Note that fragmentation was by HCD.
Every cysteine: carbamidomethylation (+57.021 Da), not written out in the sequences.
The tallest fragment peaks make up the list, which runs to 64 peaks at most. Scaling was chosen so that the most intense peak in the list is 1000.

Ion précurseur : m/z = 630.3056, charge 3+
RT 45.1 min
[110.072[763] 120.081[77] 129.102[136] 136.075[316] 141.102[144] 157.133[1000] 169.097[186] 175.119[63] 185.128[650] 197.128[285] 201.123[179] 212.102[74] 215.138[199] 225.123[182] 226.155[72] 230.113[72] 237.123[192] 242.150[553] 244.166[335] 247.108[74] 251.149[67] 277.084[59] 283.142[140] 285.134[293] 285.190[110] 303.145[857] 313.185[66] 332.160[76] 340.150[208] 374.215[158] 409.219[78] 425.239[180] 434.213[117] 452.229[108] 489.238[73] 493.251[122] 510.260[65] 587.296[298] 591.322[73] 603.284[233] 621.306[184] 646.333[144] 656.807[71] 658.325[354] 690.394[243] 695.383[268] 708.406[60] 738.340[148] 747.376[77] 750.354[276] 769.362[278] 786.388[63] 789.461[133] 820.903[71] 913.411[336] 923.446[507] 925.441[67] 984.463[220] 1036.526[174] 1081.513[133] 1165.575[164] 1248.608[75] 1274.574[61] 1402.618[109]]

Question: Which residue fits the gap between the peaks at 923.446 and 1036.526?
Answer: gap=113.080; residue=leucine or isoleucine (L/I); residue mass=113.084

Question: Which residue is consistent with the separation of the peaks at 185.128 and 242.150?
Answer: The spacing comes out at 57.022. That corresponds to glycine (G), residue mass 57.021.

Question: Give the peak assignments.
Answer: y2 (303.15), y6 (587.30), y7 (658.33), y8 (786.39), y9 (923.45), y10 (1036.53), y11 (1165.58), y12^2 (656.81), y13^2 (738.34), b2 (185.13), b3 (242.15), b4 (313.19), y2-18 (285.13), y8-17 (769.36), y10-17^2 (510.26), y12-64 (1248.61), a2 (157.13), a4 (285.19), int GAT-18 (212.10), int GAT (230.11), int IH (251.15), int M[Oxidation]E (277.08), immonium H (110.07), immonium F (120.08), immonium Y (136.08)

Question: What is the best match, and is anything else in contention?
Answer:
* LAGATYM[Oxidation]EIHQAGGGIHF - 0.99

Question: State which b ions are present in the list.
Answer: b2, b3 and b4.